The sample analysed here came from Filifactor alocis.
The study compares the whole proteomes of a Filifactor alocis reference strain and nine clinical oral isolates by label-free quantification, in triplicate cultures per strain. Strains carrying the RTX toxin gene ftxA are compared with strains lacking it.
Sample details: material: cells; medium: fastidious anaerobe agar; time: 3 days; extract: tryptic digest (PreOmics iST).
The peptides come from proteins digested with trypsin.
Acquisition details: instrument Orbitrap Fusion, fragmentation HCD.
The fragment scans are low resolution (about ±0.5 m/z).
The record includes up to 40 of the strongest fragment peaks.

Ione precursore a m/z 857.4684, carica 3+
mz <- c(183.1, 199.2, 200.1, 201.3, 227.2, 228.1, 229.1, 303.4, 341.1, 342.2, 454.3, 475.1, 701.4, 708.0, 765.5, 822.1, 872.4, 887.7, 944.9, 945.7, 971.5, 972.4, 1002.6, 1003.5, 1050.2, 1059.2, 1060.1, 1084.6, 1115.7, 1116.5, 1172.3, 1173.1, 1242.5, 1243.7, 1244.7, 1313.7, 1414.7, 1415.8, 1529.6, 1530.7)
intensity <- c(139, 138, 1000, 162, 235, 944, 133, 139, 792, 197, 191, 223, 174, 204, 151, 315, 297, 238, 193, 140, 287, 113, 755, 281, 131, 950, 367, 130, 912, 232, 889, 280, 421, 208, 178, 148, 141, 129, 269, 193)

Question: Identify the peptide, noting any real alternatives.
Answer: NILLIDDMIDTAGTLVNAAEAIRK
Confidence in the match: confident, 99%
Could also be: none

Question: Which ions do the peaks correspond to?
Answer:
- a2, 200.1
- b2, 228.1
- y2, 303.4
- b3, 341.1
- b4, 454.3
- y14^2, 708.0
- y15^2, 765.5
- y16^2, 822.1
- y8, 872.4
- y17^2, 887.7
- y18^2, 944.9
- y9, 971.5
- y9+i, 972.4
- y19^2, 1002.6
- y20-H2O^2, 1050.2
- y20^2, 1059.2
- y10, 1084.6
- y21^2, 1115.7
- y22^2, 1172.3
- y12, 1242.5
- y12+i, 1243.7
- y13, 1313.7
- y14, 1414.7
- y14+i, 1415.8
- y15, 1529.6
- y15+i, 1530.7

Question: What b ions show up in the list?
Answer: b2, b3 and b4.